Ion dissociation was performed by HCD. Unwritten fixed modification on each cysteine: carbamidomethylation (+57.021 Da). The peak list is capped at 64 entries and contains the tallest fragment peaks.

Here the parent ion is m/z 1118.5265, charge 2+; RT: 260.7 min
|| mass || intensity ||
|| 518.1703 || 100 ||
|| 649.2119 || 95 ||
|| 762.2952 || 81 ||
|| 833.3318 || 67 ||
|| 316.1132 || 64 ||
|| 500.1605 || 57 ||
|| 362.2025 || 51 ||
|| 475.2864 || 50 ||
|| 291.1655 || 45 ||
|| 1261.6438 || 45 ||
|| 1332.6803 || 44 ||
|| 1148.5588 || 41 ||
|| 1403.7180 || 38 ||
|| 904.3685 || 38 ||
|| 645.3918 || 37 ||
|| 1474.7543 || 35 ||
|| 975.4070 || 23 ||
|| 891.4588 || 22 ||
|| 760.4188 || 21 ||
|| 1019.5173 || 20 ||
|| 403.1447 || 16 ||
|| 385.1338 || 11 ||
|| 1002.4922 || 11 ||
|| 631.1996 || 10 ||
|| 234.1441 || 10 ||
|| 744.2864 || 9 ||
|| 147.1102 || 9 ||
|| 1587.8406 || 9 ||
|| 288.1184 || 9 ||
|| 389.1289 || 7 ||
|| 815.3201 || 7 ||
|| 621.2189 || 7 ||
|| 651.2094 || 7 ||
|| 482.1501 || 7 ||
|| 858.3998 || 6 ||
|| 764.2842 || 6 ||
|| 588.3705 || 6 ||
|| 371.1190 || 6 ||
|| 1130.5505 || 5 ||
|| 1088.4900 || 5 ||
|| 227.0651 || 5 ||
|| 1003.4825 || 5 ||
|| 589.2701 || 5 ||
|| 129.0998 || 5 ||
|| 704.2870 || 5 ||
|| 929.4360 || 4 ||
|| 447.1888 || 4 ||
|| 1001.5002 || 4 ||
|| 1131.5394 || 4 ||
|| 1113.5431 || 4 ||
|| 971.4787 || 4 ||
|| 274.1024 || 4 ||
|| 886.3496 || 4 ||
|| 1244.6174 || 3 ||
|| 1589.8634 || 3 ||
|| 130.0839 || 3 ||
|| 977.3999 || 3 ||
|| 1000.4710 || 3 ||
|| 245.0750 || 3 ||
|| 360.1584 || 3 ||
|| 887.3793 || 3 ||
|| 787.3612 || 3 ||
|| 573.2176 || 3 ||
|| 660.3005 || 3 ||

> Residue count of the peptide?
Residue count: 22.

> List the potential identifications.
1. [Acetyl]-SDASDMLAAALEQMDGIIAGSK, probability 99%

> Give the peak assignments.
y1-NH3 130.0839, y1 147.1102, b2-H2O 227.0651, y2 234.1441, b2 245.0750, int. DAS 274.1024, a3 288.1184, y3 291.1655, b3 316.1132, int. DML 360.1584, y4 362.2025, b4-H2O 385.1338, int. DASD 389.1289, b4 403.1447, int. SDML 447.1888, y5 475.2864, b5-H2O 500.1605, b5 518.1703, y6 588.3705, a6 621.2189, b6-H2O 631.1996, y7 645.3918, b6 649.2119, b7-H2O 744.2864, y8 760.4188, b7 762.2952, b8-H2O 815.3201, b8 833.3318, y9 891.4588, b9 904.3685, b10 975.4070, y10-H2O 1001.5002, y10-NH3 1002.4922, y10 1019.5173, b11 1088.4900, y11-H2O 1130.5505, y11-NH3 1131.5394, y11 1148.5588, y12-NH3 1244.6174, y12 1261.6438, y13 1332.6803, y14 1403.7180, y15 1474.7543, y16 1587.8406